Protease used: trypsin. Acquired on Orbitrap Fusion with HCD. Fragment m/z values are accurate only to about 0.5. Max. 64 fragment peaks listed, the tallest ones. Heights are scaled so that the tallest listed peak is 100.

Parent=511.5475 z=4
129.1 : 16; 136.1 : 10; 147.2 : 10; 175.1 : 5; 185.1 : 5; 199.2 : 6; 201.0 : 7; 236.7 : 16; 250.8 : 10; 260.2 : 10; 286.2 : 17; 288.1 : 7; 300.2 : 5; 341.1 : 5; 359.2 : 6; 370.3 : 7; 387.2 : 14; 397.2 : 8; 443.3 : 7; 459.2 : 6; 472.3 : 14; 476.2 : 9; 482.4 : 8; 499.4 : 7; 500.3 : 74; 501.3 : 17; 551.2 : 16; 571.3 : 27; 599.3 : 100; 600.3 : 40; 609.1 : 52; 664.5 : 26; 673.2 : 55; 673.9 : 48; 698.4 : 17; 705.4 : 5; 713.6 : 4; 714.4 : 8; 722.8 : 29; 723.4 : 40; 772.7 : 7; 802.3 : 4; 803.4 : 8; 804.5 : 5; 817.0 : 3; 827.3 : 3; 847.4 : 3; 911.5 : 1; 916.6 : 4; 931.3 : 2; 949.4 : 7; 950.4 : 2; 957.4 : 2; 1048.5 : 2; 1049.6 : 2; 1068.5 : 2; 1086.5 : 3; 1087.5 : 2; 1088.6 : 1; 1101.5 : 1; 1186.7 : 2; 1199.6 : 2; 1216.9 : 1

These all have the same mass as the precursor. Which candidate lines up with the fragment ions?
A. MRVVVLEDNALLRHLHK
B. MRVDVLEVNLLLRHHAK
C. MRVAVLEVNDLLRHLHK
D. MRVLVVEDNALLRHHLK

Pick D, MRVLVVEDNALLRHHLK. Matches (b and y ions) = 16 for A, 9 for B, 9 for C and 24 for D.

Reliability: 0.99
Peak annotations: y1-H2O = 129.1, y1 = 147.2, y3++ = 199.2, b4++ = 250.8, y2 = 260.2, b2 = 288.1, b5++ = 300.2, a3 = 359.2, b3 = 387.2, y3 = 397.2, b4 = 500.3, b4 isotope = 501.3, y9++ = 551.2, a5 = 571.3, b5 = 599.3, b5 isotope = 600.3, y10++ = 609.1, y11-H2O++ = 664.5, y11++ = 673.2, b6 = 698.4, y12++ = 722.8, y13++ = 772.7, y6 = 803.4, y6 isotope = 804.5, y7 = 916.6